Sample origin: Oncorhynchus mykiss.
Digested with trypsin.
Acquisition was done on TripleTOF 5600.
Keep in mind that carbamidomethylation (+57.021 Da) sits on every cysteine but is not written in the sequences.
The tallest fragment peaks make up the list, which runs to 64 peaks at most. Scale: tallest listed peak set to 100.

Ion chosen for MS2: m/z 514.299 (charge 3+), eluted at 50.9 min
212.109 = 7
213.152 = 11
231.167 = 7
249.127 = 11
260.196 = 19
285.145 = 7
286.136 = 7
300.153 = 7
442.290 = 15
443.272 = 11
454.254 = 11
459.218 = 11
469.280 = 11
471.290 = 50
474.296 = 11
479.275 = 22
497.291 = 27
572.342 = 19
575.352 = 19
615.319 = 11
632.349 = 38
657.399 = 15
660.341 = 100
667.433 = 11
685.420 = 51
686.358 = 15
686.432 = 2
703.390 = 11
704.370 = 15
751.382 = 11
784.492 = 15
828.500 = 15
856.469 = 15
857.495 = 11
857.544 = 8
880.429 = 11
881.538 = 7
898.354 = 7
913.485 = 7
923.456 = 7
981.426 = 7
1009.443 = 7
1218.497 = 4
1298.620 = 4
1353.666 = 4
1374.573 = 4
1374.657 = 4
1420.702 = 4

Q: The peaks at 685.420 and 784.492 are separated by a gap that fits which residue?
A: Gap 99.072: valine (V), residue mass 99.068.

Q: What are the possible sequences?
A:
- RPGVSYPVLTPNLK 99%

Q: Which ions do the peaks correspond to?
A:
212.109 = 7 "none"
213.152 = 11 "none"
231.167 = 7 "none"
249.127 = 11 "none"
260.196 = 19 "y(2)"
285.145 = 7 "none"
286.136 = 7 "none"
300.153 = 7 "none"
442.290 = 15 "none"
443.272 = 11 "none"
454.254 = 11 "none"
459.218 = 11 "none"
469.280 = 11 "none"
471.290 = 50 "y(4)"
474.296 = 11 "none"
479.275 = 22 "b(5)-H2O"
497.291 = 27 "b(5)"
572.342 = 19 "y(5)"
575.352 = 19 "none"
615.319 = 11 "none"
632.349 = 38 "b(12)-H2O++"
657.399 = 15 "none"
660.341 = 100 "b(6)"
667.433 = 11 "none"
685.420 = 51 "y(6)"
686.358 = 15 "none"
686.432 = 2 "none"
703.390 = 11 "none"
704.370 = 15 "none"
751.382 = 11 "none"
784.492 = 15 "y(7)"
828.500 = 15 "none"
856.469 = 15 "b(8)"
857.495 = 11 "none"
857.544 = 8 "none"
880.429 = 11 "none"
881.538 = 7 "y(8)"
898.354 = 7 "none"
913.485 = 7 "none"
923.456 = 7 "none"
981.426 = 7 "none"
1009.443 = 7 "none"
1218.497 = 4 "none"
1298.620 = 4 "none"
1353.666 = 4 "none"
1374.573 = 4 "none"
1374.657 = 4 "none"
1420.702 = 4 "none"

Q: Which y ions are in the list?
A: y2, y4, y5, y6, y7 and y8.